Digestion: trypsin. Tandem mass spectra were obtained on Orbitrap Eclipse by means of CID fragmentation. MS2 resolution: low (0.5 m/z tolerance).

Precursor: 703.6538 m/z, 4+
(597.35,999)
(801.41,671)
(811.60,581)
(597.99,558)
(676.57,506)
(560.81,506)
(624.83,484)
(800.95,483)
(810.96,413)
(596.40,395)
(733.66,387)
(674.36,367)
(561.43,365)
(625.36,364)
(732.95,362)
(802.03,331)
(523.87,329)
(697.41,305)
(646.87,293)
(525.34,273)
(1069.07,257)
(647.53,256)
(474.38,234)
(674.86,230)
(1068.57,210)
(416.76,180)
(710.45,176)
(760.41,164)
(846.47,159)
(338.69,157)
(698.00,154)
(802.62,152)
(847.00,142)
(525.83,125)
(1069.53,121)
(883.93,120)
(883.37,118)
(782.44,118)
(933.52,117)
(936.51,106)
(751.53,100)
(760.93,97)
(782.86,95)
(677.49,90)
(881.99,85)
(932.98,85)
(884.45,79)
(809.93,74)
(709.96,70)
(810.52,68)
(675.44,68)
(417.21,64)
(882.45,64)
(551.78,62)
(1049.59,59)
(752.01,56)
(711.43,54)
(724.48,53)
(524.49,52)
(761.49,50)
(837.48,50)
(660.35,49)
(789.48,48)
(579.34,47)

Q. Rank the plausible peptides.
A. (+304.21)-YLEPEIAAGVATVFVDRPAGK(+304.21)
Confidence in the match: 0.99

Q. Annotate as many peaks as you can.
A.
y8^2: 597.35
y4: 676.57
b13-H2O^2: 800.95
y13^2: 810.96
b10^2: 674.36
y3-H2O: 561.43
y11^2: 732.95
y7^2: 523.87
y10^2: 697.41
y9^2: 646.87
b17^2: 1069.07
y6^2: 474.38
y5^2: 416.76
b3: 710.45
b12^2: 760.41
y14^2: 846.47
y4^2: 338.69
b14^2: 883.93
b15^2: 933.52
b5: 936.51
b12-H2O^2: 751.53
y12^2: 782.86
y4 13C: 677.49
y15^2: 881.99
b13^2: 809.93
b11^2: 709.96
b6: 1049.59
b3 13C: 711.43
y14-H2O^2: 837.48
b4-H2O: 789.48
y3: 579.34